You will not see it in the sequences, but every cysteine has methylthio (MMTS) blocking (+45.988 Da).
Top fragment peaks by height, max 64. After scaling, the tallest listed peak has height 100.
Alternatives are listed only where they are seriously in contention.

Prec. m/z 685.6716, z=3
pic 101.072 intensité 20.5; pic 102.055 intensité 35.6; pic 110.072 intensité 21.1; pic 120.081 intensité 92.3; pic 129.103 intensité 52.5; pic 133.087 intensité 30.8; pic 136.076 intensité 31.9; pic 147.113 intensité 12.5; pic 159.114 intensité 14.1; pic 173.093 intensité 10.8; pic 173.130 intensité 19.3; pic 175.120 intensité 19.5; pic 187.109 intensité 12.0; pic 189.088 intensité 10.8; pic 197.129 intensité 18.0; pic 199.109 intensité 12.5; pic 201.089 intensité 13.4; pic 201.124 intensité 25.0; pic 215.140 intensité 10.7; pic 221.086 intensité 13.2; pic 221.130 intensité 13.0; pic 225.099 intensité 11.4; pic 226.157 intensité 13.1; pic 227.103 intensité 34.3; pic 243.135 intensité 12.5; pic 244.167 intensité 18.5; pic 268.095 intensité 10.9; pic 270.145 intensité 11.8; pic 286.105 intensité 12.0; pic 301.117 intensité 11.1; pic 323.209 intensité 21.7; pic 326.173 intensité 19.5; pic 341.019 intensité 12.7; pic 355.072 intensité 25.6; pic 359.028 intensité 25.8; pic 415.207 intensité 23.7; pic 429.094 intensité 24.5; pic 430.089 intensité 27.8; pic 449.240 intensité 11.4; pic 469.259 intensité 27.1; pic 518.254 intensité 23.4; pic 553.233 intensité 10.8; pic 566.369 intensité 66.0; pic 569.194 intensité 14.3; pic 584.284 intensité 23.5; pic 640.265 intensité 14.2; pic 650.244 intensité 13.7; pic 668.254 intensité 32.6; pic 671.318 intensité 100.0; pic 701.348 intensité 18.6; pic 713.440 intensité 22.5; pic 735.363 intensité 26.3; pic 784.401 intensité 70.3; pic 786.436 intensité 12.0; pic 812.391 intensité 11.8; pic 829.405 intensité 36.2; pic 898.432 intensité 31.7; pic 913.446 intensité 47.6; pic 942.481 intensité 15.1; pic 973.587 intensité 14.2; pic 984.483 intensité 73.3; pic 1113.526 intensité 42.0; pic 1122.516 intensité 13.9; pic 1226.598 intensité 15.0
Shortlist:
- LSDKEQQLEAELSDFFR (99%)
Modifications: none | Chemical formula: C90H139N23O32 | Precursor mass error: -1.3 ppm | Intensity explained: 46% | Bonds covered: 11 of 16 | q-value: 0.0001 | Protein: Small ribosomal subunit protein uS2m (MRP4, P32902) | Neutral mass: 2053.993 Da
Annotated peaks:
pic 101.072 intensité 20.5 (Q immonium); pic 102.055 intensité 35.6 (E immonium); pic 110.072 intensité 21.1 (unassigned); pic 120.081 intensité 92.3 (F immonium); pic 129.103 intensité 52.5 (unassigned); pic 133.087 intensité 30.8 (unassigned); pic 136.076 intensité 31.9 (unassigned); pic 147.113 intensité 12.5 (unassigned); pic 159.114 intensité 14.1 (unassigned); pic 173.093 intensité 10.8 (int EA-CO); pic 173.130 intensité 19.3 (a2); pic 175.120 intensité 19.5 (y1); pic 187.109 intensité 12.0 (unassigned); pic 189.088 intensité 10.8 (unassigned); pic 197.129 intensité 18.0 (unassigned); pic 199.109 intensité 12.5 (unassigned); pic 201.089 intensité 13.4 (int EA); pic 201.124 intensité 25.0 (b2); pic 215.140 intensité 10.7 (int LE-CO); pic 221.086 intensité 13.2 (unassigned); pic 221.130 intensité 13.0 (unassigned); pic 225.099 intensité 11.4 (unassigned); pic 226.157 intensité 13.1 (unassigned); pic 227.103 intensité 34.3 (unassigned); pic 243.135 intensité 12.5 (int LE); pic 244.167 intensité 18.5 (unassigned); pic 268.095 intensité 10.9 (unassigned); pic 270.145 intensité 11.8 (unassigned); pic 286.105 intensité 12.0 (unassigned); pic 301.117 intensité 11.1 (unassigned); pic 323.209 intensité 21.7 (unassigned); pic 326.173 intensité 19.5 (unassigned); pic 341.019 intensité 12.7 (unassigned); pic 355.072 intensité 25.6 (unassigned); pic 359.028 intensité 25.8 (unassigned); pic 415.207 intensité 23.7 (b7²⁺); pic 429.094 intensité 24.5 (unassigned); pic 430.089 intensité 27.8 (unassigned); pic 449.240 intensité 11.4 (unassigned); pic 469.259 intensité 27.1 (y3); pic 518.254 intensité 23.4 (unassigned); pic 553.233 intensité 10.8 (unassigned); pic 566.369 intensité 66.0 (unassigned); pic 569.194 intensité 14.3 (unassigned); pic 584.284 intensité 23.5 (y4); pic 640.265 intensité 14.2 (unassigned); pic 650.244 intensité 13.7 (unassigned); pic 668.254 intensité 32.6 (unassigned); pic 671.318 intensité 100.0 (y5); pic 701.348 intensité 18.6 (b6); pic 713.440 intensité 22.5 (unassigned); pic 735.363 intensité 26.3 (unassigned); pic 784.401 intensité 70.3 (y6); pic 786.436 intensité 12.0 (unassigned); pic 812.391 intensité 11.8 (unassigned); pic 829.405 intensité 36.2 (b7); pic 898.432 intensité 31.7 (unassigned); pic 913.446 intensité 47.6 (y7); pic 942.481 intensité 15.1 (unassigned); pic 973.587 intensité 14.2 (unassigned); pic 984.483 intensité 73.3 (y8); pic 1113.526 intensité 42.0 (y9); pic 1122.516 intensité 13.9 (unassigned); pic 1226.598 intensité 15.0 (y10)

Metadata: The sample material stems from Saccharomyces cerevisiae. The peptides result from digestion with trypsin.